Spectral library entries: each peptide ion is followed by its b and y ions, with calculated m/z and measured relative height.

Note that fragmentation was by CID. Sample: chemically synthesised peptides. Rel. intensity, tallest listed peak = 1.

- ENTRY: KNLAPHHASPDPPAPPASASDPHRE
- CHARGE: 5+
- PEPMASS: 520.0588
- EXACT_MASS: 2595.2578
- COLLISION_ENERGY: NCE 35
MZ	Abundance	ion
147.745	0.001	y3^3
148.060	0.001	y1
152.584	0.001	y2^2
214.137	0.001	b4^2
221.114	0.003	y3^2
221.131	0.003	b6^3
243.145	0.001	b2
262.663	0.001	b5^2
269.640	0.198	y4^2
300.139	0.001	y8^3
304.162	0.004	y2
319.507	0.001	b9^3
327.154	0.002	y5^2
331.193	0.006	b6^2
356.169	0.005	y10^3
356.229	0.005	b3
370.670	0.003	y6^2
388.520	1.000	y11^3
390.200	0.063	b11^3
399.722	0.004	b7^2
406.188	0.006	y7^2
412.199	0.002	y12^3
422.551	0.212	b12^3
427.266	0.006	b4
435.241	0.003	b8^2
441.220	0.012	y3
444.549	0.052	y13^3
449.704	0.006	y8^2
476.900	0.010	y14^3
478.581	0.422	b14^3
478.757	0.422	b9^2
485.223	0.014	y9^2
510.932	0.057	b15^3
515.243	0.001	y15^3
527.283	0.002	b10^2
538.273	0.025	y4
566.962	0.006	b17^3
582.276	0.451	y11^2
584.797	0.471	b11^2
600.283	0.001	y18^3
617.794	0.118	y12^2
633.323	0.177	b12^2
645.970	0.001	y19^3
648.662	0.001	b20^3
653.300	0.006	y5
661.378	0.004	b6
666.321	0.396	y13^2
687.005	0.037	b21^3
714.847	0.049	y14^2
717.368	0.845	b14^2
740.332	0.002	y6
747.686	0.001	y22^3
765.894	0.001	b15^2
772.360	0.001	y15^2
785.381	0.001	y23^3
798.437	0.001	b7
811.369	0.001	y7
814.421	0.001	b16^2
820.887	0.001	y16^2
849.939	0.001	b17^2
869.474	0.002	b8
893.455	0.002	b18^2
898.401	0.002	y8
899.921	0.001	y18^2
956.506	0.001	b9
969.438	0.001	y9
972.490	0.001	b20^2
1053.559	0.001	b10
1066.491	0.001	y10
1078.530	0.001	b22^2
1163.544	0.001	y11
1168.586	0.012	b11
1177.567	0.001	y23^2

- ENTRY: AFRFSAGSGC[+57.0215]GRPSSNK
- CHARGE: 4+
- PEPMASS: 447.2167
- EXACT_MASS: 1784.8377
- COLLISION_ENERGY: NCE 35
MZ	Abundance	ion
131.081	0.012	y2^2
147.113	0.025	y1
174.598	0.002	y3^2
188.111	0.010	b3^2
218.114	0.006	y4^2
219.113	0.034	b2
230.129	0.005	y6^3
249.137	0.012	y7^3
261.156	0.060	y2
266.640	0.010	y5^2
302.480	0.023	y8^3
305.161	0.091	b5^2
321.487	0.037	y9^3
340.679	0.254	b6^2
344.690	0.046	y6^2
348.188	0.008	y3
350.498	0.132	y10^3
369.505	0.320	y11^3
373.201	0.109	y7^2
375.214	0.045	b3
393.184	0.113	y12^3
412.706	0.124	b8^2
418.865	0.122	b12^3
422.195	0.053	y13^3
441.217	0.114	b9^2
451.216	0.011	b13^3
453.217	0.086	y8^2
471.218	0.040	y14^3
480.226	0.019	b14^3
481.727	0.389	y9^2
509.237	0.038	b15^3
521.232	0.041	b10^2
522.282	0.101	b4
523.251	0.201	y15^3
525.243	0.568	y10^2
532.273	0.064	y5
547.251	0.078	b16^3
549.743	0.034	b11^2
553.754	1.000	y11^2
572.274	0.161	y16^3
589.273	0.327	y12^2
609.314	0.127	b5
632.789	0.035	y13^2
676.320	0.010	b13^2
680.352	0.193	b6
688.374	0.002	y6
706.323	0.009	y14^2
737.373	0.047	b7
745.395	0.003	y7
763.352	0.006	b15^2
784.373	0.001	y15^2
820.373	0.001	b16^2
824.405	0.008	b8
905.426	0.002	y8
1098.479	0.001	b11

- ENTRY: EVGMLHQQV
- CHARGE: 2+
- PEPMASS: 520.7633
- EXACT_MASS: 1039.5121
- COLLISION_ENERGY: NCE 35
MZ	Abundance	ion
229.118	0.193	b2
246.145	0.053	y2
256.135	0.001	y4^2
286.140	0.030	b3
312.677	0.004	y5^2
334.165	0.006	b6^2
374.203	0.071	y3
378.197	0.047	y6^2
398.195	0.680	b7^2
406.708	0.558	y7^2
417.180	0.062	b4
456.242	0.037	y8^2
462.224	0.355	b8^2
511.262	0.614	y4
530.264	0.030	b5
624.346	1.000	y5
667.323	0.046	b6
755.387	0.049	y6
795.382	0.105	b7
812.408	0.673	y7
911.477	0.005	y8
923.440	0.040	b8

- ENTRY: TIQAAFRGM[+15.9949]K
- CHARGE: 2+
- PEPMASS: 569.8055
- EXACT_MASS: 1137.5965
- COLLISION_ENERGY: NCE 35
MZ	Abundance	ion
215.139	0.124	b2
294.148	0.022	y2
343.198	0.144	b3
351.170	0.066	y3
363.192	0.006	y6^2
398.710	0.018	y7^2
414.235	0.087	b4
423.235	0.202	b8^2
462.740	1.000	y8^2
485.272	0.083	b5
507.271	0.104	y4
519.282	0.122	y9^2
632.340	0.029	b6
654.339	0.302	y5
725.376	0.349	y6
788.441	0.108	b7
796.413	0.555	y7
845.463	0.081	b8
924.472	0.482	y8
992.498	0.181	b9
1037.556	0.002	y9